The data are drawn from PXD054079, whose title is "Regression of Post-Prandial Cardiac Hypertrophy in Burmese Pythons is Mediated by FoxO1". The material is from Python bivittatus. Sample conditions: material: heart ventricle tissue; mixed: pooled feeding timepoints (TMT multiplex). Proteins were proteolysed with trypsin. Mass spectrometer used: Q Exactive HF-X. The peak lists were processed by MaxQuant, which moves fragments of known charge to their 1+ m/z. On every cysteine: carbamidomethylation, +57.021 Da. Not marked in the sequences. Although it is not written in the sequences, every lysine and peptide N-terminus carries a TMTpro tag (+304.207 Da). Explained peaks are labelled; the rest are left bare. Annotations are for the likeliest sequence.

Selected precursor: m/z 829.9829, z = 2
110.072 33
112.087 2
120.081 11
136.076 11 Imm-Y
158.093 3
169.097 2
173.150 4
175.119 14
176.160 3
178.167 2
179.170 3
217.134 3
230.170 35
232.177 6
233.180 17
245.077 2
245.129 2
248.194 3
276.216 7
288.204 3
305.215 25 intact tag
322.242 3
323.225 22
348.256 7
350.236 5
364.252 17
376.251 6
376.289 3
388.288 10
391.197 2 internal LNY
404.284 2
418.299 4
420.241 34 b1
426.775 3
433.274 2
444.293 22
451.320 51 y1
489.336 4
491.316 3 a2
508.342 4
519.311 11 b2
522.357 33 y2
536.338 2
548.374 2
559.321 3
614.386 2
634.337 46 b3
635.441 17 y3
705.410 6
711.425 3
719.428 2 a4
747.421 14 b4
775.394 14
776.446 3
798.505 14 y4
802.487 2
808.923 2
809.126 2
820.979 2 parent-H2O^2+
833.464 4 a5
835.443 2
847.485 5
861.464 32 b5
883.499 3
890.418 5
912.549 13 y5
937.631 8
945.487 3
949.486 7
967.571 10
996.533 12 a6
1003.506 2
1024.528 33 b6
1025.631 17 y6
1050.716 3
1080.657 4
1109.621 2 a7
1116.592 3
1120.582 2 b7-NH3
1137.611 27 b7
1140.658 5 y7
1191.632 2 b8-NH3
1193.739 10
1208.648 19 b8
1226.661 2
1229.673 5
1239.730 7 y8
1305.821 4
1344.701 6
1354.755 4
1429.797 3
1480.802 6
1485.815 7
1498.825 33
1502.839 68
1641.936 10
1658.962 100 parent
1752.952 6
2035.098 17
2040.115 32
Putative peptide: DVDLNYLAK
Confidence: 99%
Could also be: none in contention
Modifications: only the fixed ones
Elemental formula: C63[13C]14H125N13[15N]4O22
Calculated mass: 1657.9536 Da
Intensity explained: 48%
Bond coverage: 8 of 8
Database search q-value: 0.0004
Protein match: Transitional endoplasmic reticulum ATPase (LOC103049372, A0A9F5J2X7)
Residues: 677-685
Organism: Python bivittatus
Stretches of unproven order: none